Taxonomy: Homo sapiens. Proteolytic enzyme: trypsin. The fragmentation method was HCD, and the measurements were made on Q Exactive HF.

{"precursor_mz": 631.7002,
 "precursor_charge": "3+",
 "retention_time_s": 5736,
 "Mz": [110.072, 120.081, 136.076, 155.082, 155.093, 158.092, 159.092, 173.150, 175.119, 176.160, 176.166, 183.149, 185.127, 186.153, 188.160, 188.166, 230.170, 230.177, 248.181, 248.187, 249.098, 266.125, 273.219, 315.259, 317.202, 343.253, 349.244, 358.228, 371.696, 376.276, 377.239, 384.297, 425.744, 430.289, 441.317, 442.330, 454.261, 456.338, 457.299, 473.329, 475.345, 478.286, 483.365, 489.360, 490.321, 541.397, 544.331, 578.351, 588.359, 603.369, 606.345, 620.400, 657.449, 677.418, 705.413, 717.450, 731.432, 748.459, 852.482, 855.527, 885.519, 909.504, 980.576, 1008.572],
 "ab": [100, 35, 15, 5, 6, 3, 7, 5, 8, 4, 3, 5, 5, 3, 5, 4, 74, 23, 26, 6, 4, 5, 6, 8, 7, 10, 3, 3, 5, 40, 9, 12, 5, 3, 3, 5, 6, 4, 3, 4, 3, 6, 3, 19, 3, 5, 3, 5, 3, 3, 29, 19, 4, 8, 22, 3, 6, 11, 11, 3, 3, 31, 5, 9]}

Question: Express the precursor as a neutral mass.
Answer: Result 1892.079 Da; calc: (m/z − 1.00728) × 3.

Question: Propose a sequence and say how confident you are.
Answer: [TMT6plex]-FTQVFGVHQMLK[TMT6plex] (0.99)

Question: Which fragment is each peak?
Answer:
- imm(H), 110.072
- tag ion, 230.170
- y1, 376.276
- imm(F), 120.081
- b6, 909.504
- b3, 606.345
- b4, 705.413
- y2, 489.360
- y3, 620.400
- y4, 748.459
- b5, 852.482
- b7, 1008.572
- b1, 377.239
- a4, 677.418
- y4-NH3, 731.432
- b2, 478.286
- int. HQ, 266.125
- a3, 578.351
- a7, 980.576
- y5, 885.519
- a1, 349.244
- y3-NH3, 603.369

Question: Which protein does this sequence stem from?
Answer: Transmembrane protein 186 (TMEM186, Q96B77), residues 202 to 213.

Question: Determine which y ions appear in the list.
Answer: y1, y2, y3, y4 and y5.

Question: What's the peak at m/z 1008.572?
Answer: The signal at m/z 1008.572 is annotated b7: the first 7 residues (FTQVFGV), charge 1+.

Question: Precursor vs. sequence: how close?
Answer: By calculation the m/z is 631.6989, which means an error of +2.1 ppm.